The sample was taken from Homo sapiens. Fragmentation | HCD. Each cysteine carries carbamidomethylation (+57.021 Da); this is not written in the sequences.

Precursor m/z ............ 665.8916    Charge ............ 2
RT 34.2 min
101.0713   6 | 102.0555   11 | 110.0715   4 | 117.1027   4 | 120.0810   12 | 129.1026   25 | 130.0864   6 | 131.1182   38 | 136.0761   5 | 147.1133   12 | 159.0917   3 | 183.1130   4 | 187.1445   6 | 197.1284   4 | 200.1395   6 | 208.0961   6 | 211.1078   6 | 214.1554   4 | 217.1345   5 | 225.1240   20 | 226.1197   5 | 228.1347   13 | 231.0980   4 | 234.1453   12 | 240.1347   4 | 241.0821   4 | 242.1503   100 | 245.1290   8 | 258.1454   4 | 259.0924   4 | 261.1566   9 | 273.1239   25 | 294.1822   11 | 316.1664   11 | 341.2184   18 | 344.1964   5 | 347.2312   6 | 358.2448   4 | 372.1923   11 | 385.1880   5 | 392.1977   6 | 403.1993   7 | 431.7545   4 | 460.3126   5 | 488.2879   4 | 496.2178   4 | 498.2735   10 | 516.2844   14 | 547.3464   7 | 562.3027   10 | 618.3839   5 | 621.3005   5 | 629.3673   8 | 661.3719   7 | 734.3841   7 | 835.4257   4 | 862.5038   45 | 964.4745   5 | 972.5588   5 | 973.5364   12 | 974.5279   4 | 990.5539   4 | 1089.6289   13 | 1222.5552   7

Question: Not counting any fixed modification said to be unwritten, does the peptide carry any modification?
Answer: No modifications to list.

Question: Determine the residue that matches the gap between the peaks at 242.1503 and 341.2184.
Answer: A gap of 99.0681 fits valine (V), residue mass 99.0684.

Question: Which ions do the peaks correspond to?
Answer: b2 242.1503 | y8 862.5038 | y1-H2O 129.1026 | b2-NH3 225.1240 | b3 341.2184 | internal PFASL 516.2844 | y10 1089.6289 | internal QV 228.1347 | y2 234.1453 | Imm-F 120.0810 | y1 147.1133 | y9-NH3 973.5364 | internal PFA 316.1664 | internal PFASLI 629.3673 | internal PF 245.1290 | internal PFAS 403.1993 | y5 547.3464 | y1-NH3 130.0864 | Imm-Q 101.0713 | internal QV-CO 200.1395 | y3 347.2312 | y6 618.3839 | y9-H2O 972.5588 | internal PF-CO 217.1345 | internal QP 226.1197 | y4 460.3126 | y8^2 431.7545 | a2 214.1554 | y9 990.5539

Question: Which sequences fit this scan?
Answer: LQVQPFASLISK
Confidence: 99%